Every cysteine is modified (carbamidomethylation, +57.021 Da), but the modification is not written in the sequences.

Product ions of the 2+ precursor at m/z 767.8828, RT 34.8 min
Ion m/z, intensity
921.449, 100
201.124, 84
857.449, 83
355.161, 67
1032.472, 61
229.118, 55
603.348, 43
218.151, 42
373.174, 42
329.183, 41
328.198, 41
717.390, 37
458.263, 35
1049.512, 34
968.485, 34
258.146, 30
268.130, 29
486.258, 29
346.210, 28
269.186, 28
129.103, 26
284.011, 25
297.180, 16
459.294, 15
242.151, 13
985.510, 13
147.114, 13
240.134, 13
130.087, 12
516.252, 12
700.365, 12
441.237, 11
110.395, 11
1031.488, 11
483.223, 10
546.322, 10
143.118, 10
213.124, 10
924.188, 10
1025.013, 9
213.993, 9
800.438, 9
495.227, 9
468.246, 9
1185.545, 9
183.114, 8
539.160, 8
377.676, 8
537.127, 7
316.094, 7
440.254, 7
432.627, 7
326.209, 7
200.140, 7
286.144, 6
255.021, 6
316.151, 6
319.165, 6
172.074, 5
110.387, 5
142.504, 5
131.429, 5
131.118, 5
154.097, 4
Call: DLSGLQGM[Oxidation]NGSIQAK
How sure: near certain
Mods: oxidation on M8
Elemental formula: C62H107N19O24S
Theoretical neutral mass: 1533.7457 Da
Error: +3.5 ppm
Source protein: 1-phosphatidylinositol 3-phosphate 5-kinase (PIKFYVE, Q9Y2I7)
Residues: 1109-1123
Organism: Homo sapiens
Observed mass: 1533.751 Da
Fragment matches:
y1-H2O 129.10
y1-NH3 130.09
y1 147.11
int. NG 172.07
y2-H2O 200.14
a2 201.12
y2 218.15
b2 229.12
int. LSG-H2O 240.13
int. LQ 242.15
int. LSG 258.15
b3 316.15
y3-H2O 328.20
y3-NH3 329.18
y3 346.21
b4-H2O 355.16
b4 373.17
a5 458.26
y4 459.29
b5-H2O 468.25
b5 486.26
y10-H2O^2 516.25
y5 546.32
y6 603.35
y7-NH3 700.37
y7 717.39
y9-CH4SO 857.45
y9 921.45
y10-CH4SO 985.51
y10-NH3 1032.47
y10 1049.51

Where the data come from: Organism(s): Homo sapiens. The peptides come from proteins digested with trypsin. Fragmentation was carried out by HCD.